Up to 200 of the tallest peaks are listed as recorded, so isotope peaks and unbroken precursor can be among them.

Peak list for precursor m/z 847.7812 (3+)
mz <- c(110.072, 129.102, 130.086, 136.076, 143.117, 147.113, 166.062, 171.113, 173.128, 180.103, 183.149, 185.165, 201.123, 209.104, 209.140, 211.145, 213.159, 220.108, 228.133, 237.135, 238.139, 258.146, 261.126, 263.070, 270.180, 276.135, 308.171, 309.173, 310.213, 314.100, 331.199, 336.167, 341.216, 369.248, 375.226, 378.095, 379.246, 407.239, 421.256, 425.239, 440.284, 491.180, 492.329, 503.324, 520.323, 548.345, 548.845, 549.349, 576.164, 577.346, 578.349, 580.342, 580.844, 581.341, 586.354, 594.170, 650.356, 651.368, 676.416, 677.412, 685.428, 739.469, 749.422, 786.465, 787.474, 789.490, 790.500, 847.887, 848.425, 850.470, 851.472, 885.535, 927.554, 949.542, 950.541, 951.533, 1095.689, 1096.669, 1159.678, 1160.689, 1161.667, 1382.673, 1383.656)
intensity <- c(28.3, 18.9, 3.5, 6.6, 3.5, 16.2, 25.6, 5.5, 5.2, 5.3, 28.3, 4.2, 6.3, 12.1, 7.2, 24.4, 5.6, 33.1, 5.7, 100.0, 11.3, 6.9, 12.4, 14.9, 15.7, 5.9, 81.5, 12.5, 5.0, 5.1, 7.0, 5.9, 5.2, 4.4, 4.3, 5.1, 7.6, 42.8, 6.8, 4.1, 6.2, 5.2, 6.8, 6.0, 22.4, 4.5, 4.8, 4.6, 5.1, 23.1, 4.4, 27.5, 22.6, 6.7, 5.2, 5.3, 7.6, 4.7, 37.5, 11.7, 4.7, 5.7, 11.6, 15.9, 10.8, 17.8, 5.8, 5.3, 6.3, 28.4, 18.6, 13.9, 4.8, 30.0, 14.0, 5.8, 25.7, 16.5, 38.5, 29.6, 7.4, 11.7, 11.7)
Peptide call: VHAVIGVLM[Oxidation]DDTDPLVTVM[Oxidation]KVEK 99%
Mods: oxidation on M9 and oxidation on M19 | Chemical formula: C111H189N27O36S2 | Error: -0.5 ppm | Explained intensity: 79% | Cleavages seen: 15 of 22 | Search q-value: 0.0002 | Protein's organism: Homo sapiens | Observed mass: 2540.322 Da | Order not shown by the fragments: V1-H2, M9-D13, P14-L15, V21-E22
What each peak is: 147.113 y1 | 375.226 y3 | 503.324 y4 | 650.356 y5 | 749.422 y6 | 850.470 y7 | 949.542 y8 | 1159.678 y10 | 580.342 y10++ | 237.135 b2 | 308.171 b3 | 407.239 b4 | 520.323 b5 | 577.346 b6 | 676.416 b7 | 789.490 b8 | 1382.673 b13 | 129.102 y1-H2O | 130.086 y1-NH3 | 258.146 y2-H2O | 586.354 y5-CH4SO | 685.428 y6-CH4SO | 885.535 y8-CH4SO | 548.345 y10-CH4SO++ | 209.140 a2 | 379.246 a4 | 492.329 a5 | 549.349 a6 | 143.117 internal-AV-CO | 171.113 internal-AV | 173.128 internal-VT-CO | 183.149 internal-PL-CO | 185.165 internal-VI-CO | 201.123 internal-VT | 209.104 internal-HA | 211.145 internal-PL | 213.159 internal-VI | 261.126 internal-LM[Oxidation] | 263.070 internal-M[Oxidation]D | 270.180 internal-VIG | 310.213 internal-PLV | 341.216 internal-AVIG | 369.248 internal-VIGV | 378.095 internal-M[Oxidation]DD | 421.256 internal-HAVI | 425.239 internal-DPLV | 491.180 internal-LM[Oxidation]DD | 110.072 immonium H | 238.139 b2 M+1 | 309.173 b3 M+1 | 548.845 y10-CH4SO++ M+1 | 578.349 b6 M+1 | 580.844 y10++ M+1 | 581.341 y10++ M+2 | 790.500 b8 M+1 | 851.472 y7 M+1 | 950.541 y8 M+1 | 1160.689 y10 M+1

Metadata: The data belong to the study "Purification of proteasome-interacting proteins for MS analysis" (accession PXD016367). Sample species: Homo sapiens. The study screens for proteins that interact with the proteasome in human HCT116 cells. Cells with an endogenous PSMD6-EGFP-3xFLAG knock-in and untagged wild-type cells were formaldehyde cross-linked, and proteasome complexes were affinity-purified with anti-FLAG beads for LC-MS/MS, with wild type as the background control. Sample details: strain: HCT116; material: cells; genotype: PSMD6-EGFP-3xFLAG knock-in (homozygous); treatment: formaldehyde cross-linking 0.2%; extract: anti-FLAG pull-down, FLAG peptide elution. The peptides come from proteins digested with trypsin. Which instrument and fragmentation? Q Exactive and HCD.